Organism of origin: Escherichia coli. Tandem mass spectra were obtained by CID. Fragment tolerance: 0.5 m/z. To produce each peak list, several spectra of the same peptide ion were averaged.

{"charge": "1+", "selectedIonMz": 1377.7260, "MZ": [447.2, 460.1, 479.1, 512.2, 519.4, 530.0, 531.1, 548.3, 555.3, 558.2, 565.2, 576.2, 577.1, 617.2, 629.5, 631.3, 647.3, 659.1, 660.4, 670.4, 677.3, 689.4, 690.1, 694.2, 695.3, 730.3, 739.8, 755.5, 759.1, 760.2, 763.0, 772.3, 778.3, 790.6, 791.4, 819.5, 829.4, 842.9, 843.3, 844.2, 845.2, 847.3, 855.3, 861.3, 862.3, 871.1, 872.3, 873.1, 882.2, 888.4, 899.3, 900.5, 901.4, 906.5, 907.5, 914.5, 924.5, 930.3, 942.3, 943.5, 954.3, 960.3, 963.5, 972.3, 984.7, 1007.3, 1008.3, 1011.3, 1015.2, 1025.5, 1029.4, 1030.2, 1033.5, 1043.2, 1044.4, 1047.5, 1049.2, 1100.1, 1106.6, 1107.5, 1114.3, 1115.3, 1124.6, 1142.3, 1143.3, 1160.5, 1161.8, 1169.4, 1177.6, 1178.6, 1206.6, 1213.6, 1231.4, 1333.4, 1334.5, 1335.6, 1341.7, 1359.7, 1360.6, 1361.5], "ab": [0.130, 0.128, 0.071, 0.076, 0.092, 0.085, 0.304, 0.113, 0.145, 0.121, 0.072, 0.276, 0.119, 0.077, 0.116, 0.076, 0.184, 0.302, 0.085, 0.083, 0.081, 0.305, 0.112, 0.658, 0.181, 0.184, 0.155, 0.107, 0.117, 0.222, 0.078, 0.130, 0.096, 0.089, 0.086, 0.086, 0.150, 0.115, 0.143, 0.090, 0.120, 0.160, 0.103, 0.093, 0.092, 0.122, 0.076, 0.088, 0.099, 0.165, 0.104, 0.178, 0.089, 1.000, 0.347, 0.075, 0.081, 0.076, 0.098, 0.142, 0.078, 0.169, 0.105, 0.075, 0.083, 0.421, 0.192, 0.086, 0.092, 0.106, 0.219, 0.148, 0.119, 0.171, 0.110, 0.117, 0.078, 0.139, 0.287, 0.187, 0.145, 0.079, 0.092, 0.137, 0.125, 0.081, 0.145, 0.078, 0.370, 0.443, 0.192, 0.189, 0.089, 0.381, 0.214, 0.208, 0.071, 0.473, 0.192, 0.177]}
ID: TVAVTPDYAEIAK - firm
Modifications: none
Elemental formula: C62H100N14O21
Protein: Respiratory nitrate reductase 1 alpha chain (narG, P09152)
Residues: 278-290
Species: Escherichia coli
Order not shown by the fragments: T1-V2, P6-D7
Fragment annotation:
* 460.1 = y4
* 531.1 = y5
* 694.2 = y6
* 695.3 = y6 13C
* 829.4 = b8-H2O
* 847.3 = b8
* 888.4 = y8-H2O
* 900.5 = b9-H2O
* 901.4 = b9-H2O 13C
* 906.5 = y8
* 907.5 = y8 13C
* 1007.3 = y9
* 1008.3 = y9 13C
* 1029.4 = b10-H2O
* 1047.5 = b10
* 1106.6 = y10
* 1107.5 = y10 13C
* 1160.5 = b11
* 1177.6 = y11
* 1213.6 = b12-H2O
* 1231.4 = b12
* 1359.7 = precursor-H2O